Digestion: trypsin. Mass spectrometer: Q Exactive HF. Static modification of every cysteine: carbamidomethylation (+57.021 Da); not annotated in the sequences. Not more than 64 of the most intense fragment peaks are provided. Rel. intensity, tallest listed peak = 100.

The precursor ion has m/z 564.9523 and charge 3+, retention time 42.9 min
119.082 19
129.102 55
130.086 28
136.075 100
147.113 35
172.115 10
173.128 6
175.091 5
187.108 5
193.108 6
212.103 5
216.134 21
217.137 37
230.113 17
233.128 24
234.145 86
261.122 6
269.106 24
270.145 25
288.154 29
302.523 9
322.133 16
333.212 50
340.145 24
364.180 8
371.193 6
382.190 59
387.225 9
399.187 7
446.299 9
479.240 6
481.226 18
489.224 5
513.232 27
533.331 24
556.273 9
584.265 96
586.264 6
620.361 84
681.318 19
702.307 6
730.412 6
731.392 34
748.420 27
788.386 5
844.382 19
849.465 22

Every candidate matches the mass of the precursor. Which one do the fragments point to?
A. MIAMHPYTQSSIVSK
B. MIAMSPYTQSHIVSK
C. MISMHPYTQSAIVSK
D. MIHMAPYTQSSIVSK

The peptide is MIHMAPYTQSSIVSK (D). Matched ions (b and y): 11 for A, 4 for B, 5 for C and 13 for D.

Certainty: 99%
Peak assignments: 129.102 -> y1-H2O, 130.086 -> y1-NH3, 136.075 -> immonium Y, 147.113 -> y1, 187.108 -> int. VS, 212.103 -> int. TQ-H2O, 216.134 -> y2-H2O, 217.137 -> a2, 230.113 -> int. TQ, 233.128 -> int. PY-CO, 234.145 -> y2, 261.122 -> int. PY, 269.106 -> int. HM, 270.145 -> int. SSI-H2O, 288.154 -> int. SSI, 333.212 -> y3, 340.145 -> int. HMA, 364.180 -> b3-H2O, 382.190 -> b3, 387.225 -> int. SSIV, 446.299 -> y4, 513.232 -> b4, 533.331 -> y5, 556.273 -> a5, 584.265 -> b5, 620.361 -> y6, 681.318 -> b6, 730.412 -> y7-H2O, 731.392 -> y7-NH3, 748.420 -> y7, 844.382 -> b7, 849.465 -> y8